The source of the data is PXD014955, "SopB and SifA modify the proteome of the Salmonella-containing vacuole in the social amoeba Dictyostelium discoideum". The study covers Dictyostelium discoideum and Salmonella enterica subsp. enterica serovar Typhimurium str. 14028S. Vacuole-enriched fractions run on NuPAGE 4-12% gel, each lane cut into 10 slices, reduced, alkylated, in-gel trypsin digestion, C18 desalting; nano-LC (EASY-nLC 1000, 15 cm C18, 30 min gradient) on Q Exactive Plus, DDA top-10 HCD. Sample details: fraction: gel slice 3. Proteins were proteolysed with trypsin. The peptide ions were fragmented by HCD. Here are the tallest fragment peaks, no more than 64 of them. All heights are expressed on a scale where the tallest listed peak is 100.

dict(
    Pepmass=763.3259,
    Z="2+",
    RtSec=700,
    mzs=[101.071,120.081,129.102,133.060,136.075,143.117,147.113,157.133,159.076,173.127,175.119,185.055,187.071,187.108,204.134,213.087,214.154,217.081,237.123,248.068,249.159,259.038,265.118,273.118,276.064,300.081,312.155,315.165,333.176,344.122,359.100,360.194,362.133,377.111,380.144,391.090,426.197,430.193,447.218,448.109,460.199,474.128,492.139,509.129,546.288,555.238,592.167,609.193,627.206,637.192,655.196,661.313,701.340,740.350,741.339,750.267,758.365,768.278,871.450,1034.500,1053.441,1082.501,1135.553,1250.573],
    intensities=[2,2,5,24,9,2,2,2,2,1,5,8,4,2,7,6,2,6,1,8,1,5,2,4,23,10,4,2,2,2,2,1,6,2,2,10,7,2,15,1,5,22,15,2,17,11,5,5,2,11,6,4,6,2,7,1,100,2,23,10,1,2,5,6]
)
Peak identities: y1 (147.113), y2 (333.176), y3 (447.218), y4 (546.288), y5 (661.313), y6 (758.365), y7 (871.450), y8 (1034.500), y9 (1135.553), y10 (1250.573), b2 (276.064), b3 (391.090), b4 (492.139), b5 (655.196), b6 (768.278), y1-H2O (129.102), y2-H2O (315.165), y3-NH3 (430.193), y6-H2O (740.350), y6-NH3 (741.339), b4-H2O (474.128), b5-H2O (637.192), b6-H2O (750.267), a2 (248.068), a5 (627.206), PD internal (213.087), DT internal (217.081), TY-CO internal (237.123), TY internal (265.118), PDV internal (312.155), C[Carbamidomethyl]DT-H2O internal (359.100), DTY-H2O internal (362.133), C[Carbamidomethyl]DT internal (377.111), DTY internal (380.144), PDVN internal (426.197), imm Y (136.075)
First choice: DC[Carbamidomethyl]DTYIPDVNE[Carbamidomethyl]K
Match confidence: 70%